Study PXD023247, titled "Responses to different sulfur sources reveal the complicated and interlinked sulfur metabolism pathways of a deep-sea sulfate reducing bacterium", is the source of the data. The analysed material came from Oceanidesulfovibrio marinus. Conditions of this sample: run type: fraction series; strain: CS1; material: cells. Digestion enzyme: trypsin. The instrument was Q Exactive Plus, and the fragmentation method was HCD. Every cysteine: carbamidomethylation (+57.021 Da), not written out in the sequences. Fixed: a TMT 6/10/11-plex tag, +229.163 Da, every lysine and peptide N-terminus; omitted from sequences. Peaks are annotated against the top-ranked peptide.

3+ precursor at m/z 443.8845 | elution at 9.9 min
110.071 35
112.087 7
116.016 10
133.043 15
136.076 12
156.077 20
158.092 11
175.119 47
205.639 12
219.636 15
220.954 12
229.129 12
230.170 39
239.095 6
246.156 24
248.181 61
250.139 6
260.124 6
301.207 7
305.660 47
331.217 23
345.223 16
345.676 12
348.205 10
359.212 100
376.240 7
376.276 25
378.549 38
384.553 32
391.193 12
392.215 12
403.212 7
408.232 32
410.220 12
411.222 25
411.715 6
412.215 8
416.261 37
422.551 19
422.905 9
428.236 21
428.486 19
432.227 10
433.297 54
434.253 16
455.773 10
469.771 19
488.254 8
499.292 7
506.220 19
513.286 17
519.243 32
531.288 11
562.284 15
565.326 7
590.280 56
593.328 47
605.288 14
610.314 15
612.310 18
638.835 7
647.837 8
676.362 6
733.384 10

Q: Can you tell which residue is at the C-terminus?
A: Residue: lysine (K).

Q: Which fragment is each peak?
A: imm. C(cam) 133.043; intact tag 230.170; a1 331.217; b1 359.212; y1 376.276; precursor-CH4SO^3 422.551; y2 433.297; b2 519.243; a3 562.284; b3 590.280; y3 593.328; y4-CH4SO 676.362

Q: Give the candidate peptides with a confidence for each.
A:
1. ECAM(ox)CGK (99%)

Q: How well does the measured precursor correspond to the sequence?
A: Since the calculated m/z is 443.8837, the error works out to +1.8 ppm.

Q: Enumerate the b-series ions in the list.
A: b1, b2 and b3.